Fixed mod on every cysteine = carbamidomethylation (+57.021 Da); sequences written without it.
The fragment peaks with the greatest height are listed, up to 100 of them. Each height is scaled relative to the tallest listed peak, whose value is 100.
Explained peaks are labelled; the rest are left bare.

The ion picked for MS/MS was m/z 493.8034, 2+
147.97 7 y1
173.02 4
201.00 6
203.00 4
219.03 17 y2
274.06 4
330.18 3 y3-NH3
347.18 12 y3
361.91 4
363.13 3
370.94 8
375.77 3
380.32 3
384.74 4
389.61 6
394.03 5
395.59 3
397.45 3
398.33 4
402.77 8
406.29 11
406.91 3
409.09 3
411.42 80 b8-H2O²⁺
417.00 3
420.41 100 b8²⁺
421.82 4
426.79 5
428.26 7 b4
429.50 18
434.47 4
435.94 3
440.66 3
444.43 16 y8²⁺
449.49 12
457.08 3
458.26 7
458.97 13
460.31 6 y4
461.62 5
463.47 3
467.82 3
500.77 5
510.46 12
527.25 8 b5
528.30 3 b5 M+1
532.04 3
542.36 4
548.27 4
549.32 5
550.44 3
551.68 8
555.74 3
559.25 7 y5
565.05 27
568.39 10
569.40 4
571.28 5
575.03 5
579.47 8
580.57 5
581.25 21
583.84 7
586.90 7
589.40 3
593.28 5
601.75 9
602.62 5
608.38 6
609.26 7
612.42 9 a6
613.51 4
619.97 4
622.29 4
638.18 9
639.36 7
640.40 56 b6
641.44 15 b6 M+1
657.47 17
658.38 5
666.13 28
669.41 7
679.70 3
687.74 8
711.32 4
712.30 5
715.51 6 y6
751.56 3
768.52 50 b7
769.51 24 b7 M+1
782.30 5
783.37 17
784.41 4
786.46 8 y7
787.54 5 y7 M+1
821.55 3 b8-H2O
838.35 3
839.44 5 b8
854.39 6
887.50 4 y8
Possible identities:
  VTARVIKAE (prob. 99%)
Formula: C43H79N13O13 | Share of listed intensity explained: 47% | Bond coverage: 8 of 8 | Protein match: Saccharopine dehydrogenase [NADP(+), L-glutamate-forming] (lys9, O59711) | Protein's organism: Schizosaccharomyces pombe | Order not fixed by the main ion series: none

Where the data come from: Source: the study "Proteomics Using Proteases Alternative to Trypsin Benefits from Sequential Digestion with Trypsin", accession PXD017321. The sample derives from Schizosaccharomyces pombe OY26. Recorded for this sample: strain: oy26; material: whole cell lysate; extract: in-gel digest with GluC. Digestion enzyme: Glu-C. How were the spectra acquired? On LTQ Orbitrap Elite, using CID. Fragment m/z values are accurate only to about 0.5.